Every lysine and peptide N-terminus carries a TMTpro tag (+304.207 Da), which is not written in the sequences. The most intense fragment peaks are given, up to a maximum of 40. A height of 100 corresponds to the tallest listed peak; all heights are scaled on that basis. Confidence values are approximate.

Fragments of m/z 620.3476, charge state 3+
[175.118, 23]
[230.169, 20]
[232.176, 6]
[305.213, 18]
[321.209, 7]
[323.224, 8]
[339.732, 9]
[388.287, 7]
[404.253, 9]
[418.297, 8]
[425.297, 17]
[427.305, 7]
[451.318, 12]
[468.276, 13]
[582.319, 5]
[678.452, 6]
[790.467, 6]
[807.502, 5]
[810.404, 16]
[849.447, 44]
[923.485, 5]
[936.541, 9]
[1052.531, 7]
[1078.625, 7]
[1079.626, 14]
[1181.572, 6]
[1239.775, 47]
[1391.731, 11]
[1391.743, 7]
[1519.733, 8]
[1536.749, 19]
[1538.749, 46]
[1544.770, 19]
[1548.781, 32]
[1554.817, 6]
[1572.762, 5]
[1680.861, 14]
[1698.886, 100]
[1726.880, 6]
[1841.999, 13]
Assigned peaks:
175.118,y1 +R
678.452,y3 +AK
339.732,y3^2+
807.502,y4 +E
404.253,y4^2+
936.541,y5 +E
1391.743,y9
468.276,b1 +Y
582.319,b2 +N
810.404,b4 +NN
923.485,b5 +L
1052.531,b6 +E
1181.572,b7 +E
790.467,y4-NH3
305.213,tag ion
Proposed sequence: YNNNLEEAKR - 0.99
PTMs: only the fixed ones
Theoretical neutral mass: 1858.0194 Da
Precursor mass error: +0.8 ppm
Matched intensity: 23%
Taxon: Mus musculus
Neutral mass: 1858.021 Da
Stretches of unproven order: A8-K9

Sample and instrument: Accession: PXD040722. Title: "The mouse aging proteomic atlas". Taxon: Mus musculus. The protein sample was treated with trypsin for digestion. Mass spectrometer: Orbitrap Fusion Lumos.